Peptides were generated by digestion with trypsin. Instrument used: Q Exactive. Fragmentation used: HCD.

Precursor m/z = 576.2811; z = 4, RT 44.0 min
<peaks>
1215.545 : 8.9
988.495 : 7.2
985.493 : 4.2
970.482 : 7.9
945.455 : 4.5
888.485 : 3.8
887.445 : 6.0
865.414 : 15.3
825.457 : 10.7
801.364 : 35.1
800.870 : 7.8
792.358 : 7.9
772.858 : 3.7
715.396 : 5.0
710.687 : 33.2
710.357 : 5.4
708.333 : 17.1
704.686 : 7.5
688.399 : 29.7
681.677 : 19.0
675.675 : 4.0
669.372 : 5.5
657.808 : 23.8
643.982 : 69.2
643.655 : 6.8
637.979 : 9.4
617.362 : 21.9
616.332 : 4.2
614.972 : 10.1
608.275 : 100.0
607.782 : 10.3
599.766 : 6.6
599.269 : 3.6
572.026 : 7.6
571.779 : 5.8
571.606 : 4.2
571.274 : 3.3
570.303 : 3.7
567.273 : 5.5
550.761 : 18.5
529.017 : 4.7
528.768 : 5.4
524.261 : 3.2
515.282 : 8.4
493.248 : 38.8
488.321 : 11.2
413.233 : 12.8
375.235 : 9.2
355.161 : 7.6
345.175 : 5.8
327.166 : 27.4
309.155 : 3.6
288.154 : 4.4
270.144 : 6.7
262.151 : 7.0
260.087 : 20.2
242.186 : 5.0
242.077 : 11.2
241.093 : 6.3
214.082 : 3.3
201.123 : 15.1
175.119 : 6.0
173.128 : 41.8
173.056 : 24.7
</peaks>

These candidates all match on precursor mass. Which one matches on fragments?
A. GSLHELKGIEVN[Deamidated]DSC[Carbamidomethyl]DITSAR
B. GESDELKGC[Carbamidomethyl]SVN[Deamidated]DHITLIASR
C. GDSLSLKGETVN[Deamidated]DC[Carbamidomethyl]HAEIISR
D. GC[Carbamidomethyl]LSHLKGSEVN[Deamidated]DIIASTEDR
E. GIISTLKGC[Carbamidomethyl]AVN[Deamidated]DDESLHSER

Option C, GDSLSLKGETVN[Deamidated]DC[Carbamidomethyl]HAEIISR. Per candidate, the matched b and y ions number 1 for A, 2 for B, 26 for C, 1 for D and 2 for E.

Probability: 99%
Peak identities:
608.275 → y10++
643.982 → y17+++
173.128 → internal-SL-CO
493.248 → y8++
801.364 → y14++
710.687 → y19+++
688.399 → y6+
173.056 → b2+
657.808 → y11++
617.362 → y5+
260.087 → b3+
681.677 → y18+++
550.761 → y9++
708.333 → y12++
865.414 → y15++
201.123 → internal-SL
413.233 → y7++
488.321 → y4+
242.077 → b3-H2O+
825.457 → y7+
614.972 → y16+++
375.235 → y3+
1215.545 → y10+
970.482 → b10-H2O+
792.358 → y14-H2O++
572.026 → precursor-NH3++++
355.161 → b4-H2O+
988.495 → b10+
262.151 → y2+
270.144 → internal-SLS-H2O
599.766 → y10-NH3++
175.119 → y1+
887.445 → b9+
571.779 → precursor-H2O++++
242.186 → internal-LK
288.154 → internal-SLS
985.493 → y8+
772.858 → y13++
599.269 → y10-H2O++